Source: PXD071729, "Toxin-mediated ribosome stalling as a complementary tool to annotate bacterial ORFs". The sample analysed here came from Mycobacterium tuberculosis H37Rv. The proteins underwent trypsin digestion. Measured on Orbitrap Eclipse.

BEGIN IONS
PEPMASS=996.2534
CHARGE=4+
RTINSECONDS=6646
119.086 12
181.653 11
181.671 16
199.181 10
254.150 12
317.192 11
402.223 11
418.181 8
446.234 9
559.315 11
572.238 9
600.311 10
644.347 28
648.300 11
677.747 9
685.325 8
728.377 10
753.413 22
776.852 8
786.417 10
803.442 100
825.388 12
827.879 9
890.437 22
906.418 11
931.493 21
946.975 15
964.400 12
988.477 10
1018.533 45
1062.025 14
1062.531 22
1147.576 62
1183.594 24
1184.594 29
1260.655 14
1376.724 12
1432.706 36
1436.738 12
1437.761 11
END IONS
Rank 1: ILAM(ox)AQPDADGNRPDVVITEIGGTVGDIESQPFLEAAR
Est. probability: 0.90
Alternative assignments: nothing close
Mass error: +1.4 ppm | Share of listed intensity explained: 63% | Backbone bonds with an ion: 14 of 37 | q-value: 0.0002 | From protein: CTP synthase (pyrG, P9WHK7) | Position in protein: 133-170 | Precursor neutral mass: 3980.984 Da
Peak assignments: a2 = 199.181, y3 = 317.192, y7^2 = 402.223, y4 = 446.234, y5 = 559.315, b6 = 644.347, b13^2 = 685.325, y7-17 = 786.417, y7 = 803.442, b17^2 = 890.437, y8 = 931.493, b18^2 = 946.975, y9 = 1018.533, b20^2 = 1062.025, b20^2+i = 1062.531, y10 = 1147.576, y11 = 1260.655, y26-17^2 = 1376.724, y13 = 1432.706